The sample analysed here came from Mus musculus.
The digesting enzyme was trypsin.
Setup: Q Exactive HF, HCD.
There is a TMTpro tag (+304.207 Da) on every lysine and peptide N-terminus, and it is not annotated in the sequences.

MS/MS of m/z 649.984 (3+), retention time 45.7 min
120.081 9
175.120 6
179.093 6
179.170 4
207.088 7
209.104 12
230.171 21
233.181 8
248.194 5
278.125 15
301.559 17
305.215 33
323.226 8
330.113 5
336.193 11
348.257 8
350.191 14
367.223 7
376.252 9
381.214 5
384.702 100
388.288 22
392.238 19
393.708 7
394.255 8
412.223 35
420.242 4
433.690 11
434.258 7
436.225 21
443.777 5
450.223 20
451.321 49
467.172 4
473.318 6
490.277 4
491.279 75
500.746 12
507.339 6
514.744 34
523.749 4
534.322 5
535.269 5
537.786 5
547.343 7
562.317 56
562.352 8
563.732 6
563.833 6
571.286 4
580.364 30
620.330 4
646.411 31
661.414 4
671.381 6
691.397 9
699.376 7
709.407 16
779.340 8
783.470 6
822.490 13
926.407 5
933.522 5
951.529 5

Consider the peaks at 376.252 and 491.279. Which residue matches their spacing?
gap=115.027; residue=aspartate (D); residue mass=115.027

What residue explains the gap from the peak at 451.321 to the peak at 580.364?
Difference 129.043, in line with glutamate (E) (residue mass 129.043).

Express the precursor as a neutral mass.
1946.930 Da, from (m/z − 1.00728) × 3.

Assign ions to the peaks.
y1	451.321
y2	580.364
y3	709.407
y4	822.490
y5	951.529
b1	376.252
b2	491.279
b3	562.317
b4	699.376
b4++	350.191
b5++	433.690
b7++	563.732
y2-H2O	562.352
y3-H2O	691.397
y5-H2O	933.522
b5-H3PO4++	384.702
b6-H3PO4++	450.223
b7-H3PO4++	514.744
b8-H3PO4++	571.286
a1	348.257
a3	534.322
a4	671.381
internal AH	209.104
intact tag	305.215

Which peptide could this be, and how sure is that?
ADAHS[Phospho]MELEEK
Certainty: secure, 99%
Not ruled out: -

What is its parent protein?
Secretogranin-1 (Chgb, P16014), residues 216 to 226.

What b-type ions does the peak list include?
b1, b2, b3, b4, b5 and b7.

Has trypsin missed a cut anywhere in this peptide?
No, none.